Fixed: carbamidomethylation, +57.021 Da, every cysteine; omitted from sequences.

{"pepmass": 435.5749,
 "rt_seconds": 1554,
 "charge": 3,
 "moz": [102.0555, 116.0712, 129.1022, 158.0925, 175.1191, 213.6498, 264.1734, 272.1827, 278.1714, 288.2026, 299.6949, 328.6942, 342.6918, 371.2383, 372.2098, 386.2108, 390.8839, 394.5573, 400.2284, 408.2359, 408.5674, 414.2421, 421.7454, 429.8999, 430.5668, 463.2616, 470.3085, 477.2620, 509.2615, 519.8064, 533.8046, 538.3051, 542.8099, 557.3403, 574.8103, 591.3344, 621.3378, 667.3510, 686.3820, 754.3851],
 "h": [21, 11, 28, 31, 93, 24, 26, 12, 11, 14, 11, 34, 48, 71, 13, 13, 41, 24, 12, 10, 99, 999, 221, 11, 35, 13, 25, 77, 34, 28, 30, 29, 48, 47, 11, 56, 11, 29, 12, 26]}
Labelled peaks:
158.0925 y1-NH3
175.1191 y1
288.2026 y2
342.6918 b5^2
371.2383 y3-CH4SO
386.2108 b6^2
414.2421 p-CH4SO^3
429.8999 p-NH3^3
470.3085 y4-CH4SO
509.2615 b8^2
557.3403 y5-CH4SO
621.3378 y5
667.3510 b5-NH3
754.3851 b6-NH3
Peptide call: ILDRWSVM(ox)IR
Estimated confidence: good, 90%
Molecular formula: C58H97N17O15S; Monoisotopic mass: 1303.7071 Da; Share of listed intensity explained: 61%; Bonds covered: 4 of 9; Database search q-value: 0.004; Taxon: Homo sapiens; Order not shown by the fragments: I1-W5, V7-M8

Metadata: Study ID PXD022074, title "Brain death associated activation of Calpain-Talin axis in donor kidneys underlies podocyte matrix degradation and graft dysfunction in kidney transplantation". Source species: Homo sapiens. Experimental condition: run type: fraction series; material: kidney cortex biopsy, pooled; fraction: gel slice 16. The protease used was trypsin. Tandem mass spectra were obtained on Q Exactive HF.